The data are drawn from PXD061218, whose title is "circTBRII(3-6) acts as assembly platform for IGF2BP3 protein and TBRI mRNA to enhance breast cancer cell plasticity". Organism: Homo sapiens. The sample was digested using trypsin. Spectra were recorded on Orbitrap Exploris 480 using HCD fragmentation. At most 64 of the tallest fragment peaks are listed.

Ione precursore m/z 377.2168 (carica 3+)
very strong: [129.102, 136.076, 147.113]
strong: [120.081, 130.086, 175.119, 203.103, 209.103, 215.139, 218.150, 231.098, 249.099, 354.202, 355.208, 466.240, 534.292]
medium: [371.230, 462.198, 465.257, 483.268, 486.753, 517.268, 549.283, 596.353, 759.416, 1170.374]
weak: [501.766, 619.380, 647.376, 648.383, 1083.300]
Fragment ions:
mz,ion
147.113,y1 +K
218.150,y2 +A
355.208,y3 +H
483.268,y4 +Q
596.353,y5 +I
759.416,y6 +Y
371.230,b3 +KEL
534.292,b4 +Y
647.376,b5 +I
129.102,y1-H2O
130.086,y1-NH3
465.257,y4-H2O
466.240,y4-NH3
354.202,b3-NH3
517.268,b4-NH3
619.380,a5
209.103,internal HA
136.076,immonium Y
Likeliest peptide: KELYIQHAK (99%)
PTMs: none
Formula: C52H84N14O14
Calculated monoisotopic mass: 1128.6291 Da
Explained intensity: 76%
Bonds covered: 6 of 8
From protein: Transcription factor A, mitochondrial (TFAM, Q00059)
Residues: 197-205
Organism: Homo sapiens
Termini: one end was not made by the enzyme